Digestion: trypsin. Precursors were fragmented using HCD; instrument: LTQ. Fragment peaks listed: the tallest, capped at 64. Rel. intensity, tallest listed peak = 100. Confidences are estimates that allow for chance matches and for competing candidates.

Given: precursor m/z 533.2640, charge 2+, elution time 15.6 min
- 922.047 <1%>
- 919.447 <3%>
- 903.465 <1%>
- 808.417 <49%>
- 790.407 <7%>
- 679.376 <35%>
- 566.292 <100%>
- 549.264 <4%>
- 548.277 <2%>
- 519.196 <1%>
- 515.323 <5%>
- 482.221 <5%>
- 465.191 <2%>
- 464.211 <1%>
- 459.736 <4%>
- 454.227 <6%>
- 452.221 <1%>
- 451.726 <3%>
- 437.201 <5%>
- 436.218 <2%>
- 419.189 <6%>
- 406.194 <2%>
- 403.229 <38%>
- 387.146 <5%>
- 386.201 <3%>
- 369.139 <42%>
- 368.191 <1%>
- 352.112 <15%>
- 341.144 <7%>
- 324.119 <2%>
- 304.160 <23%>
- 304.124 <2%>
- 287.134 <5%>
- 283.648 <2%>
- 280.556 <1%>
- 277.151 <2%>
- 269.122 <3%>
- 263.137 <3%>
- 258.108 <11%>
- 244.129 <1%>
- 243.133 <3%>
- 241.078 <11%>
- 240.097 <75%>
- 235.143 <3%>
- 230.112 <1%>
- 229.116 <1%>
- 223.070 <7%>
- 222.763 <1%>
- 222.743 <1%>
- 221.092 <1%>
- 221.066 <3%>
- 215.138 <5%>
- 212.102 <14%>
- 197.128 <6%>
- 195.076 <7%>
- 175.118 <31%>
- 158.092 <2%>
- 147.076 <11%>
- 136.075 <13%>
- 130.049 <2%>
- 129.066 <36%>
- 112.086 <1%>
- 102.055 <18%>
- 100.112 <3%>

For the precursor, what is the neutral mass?
Evaluating 2 × (m/z − 1.00728) gives 1064.513 Da.

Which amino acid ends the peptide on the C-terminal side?
Arginine, written R.

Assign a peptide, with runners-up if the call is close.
{"EQEIYVER": "high"}

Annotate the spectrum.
[(102.055, "a1"), (112.086, "R-NH3 immonium"), (136.075, "Y immonium"), (158.092, "y1-NH3"), (175.118, "y1"), (215.138, "int(EI-CO)"), (229.116, "int(VE)"), (230.112, "a2"), (235.143, "int(YV-CO)"), (240.097, "b2-H2O"), (243.133, "int(EI)"), (258.108, "b2"), (263.137, "int(YV)"), (283.648, "y4 2+"), (287.134, "y2-NH3"), (304.160, "y2"), (369.139, "b3-H2O"), (386.201, "y3-NH3"), (387.146, "b3"), (403.229, "y3"), (406.194, "int(EIY)"), (459.736, "y7-H2O 2+"), (482.221, "b4-H2O"), (548.277, "y4-H2O"), (549.264, "y4-NH3"), (566.292, "y4"), (679.376, "y5"), (790.407, "y6-H2O"), (808.417, "y6"), (919.447, "y7-NH3")]

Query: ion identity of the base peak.
m/z 566.292 is y4: the last 4 residues (YVER), charge 1+.

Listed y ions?
y1, y2, y3, y4, y5 and y6.

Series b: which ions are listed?
b2 and b3.

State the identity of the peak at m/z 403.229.
m/z 403.229 is y3: the last 3 residues (VER), charge 1+.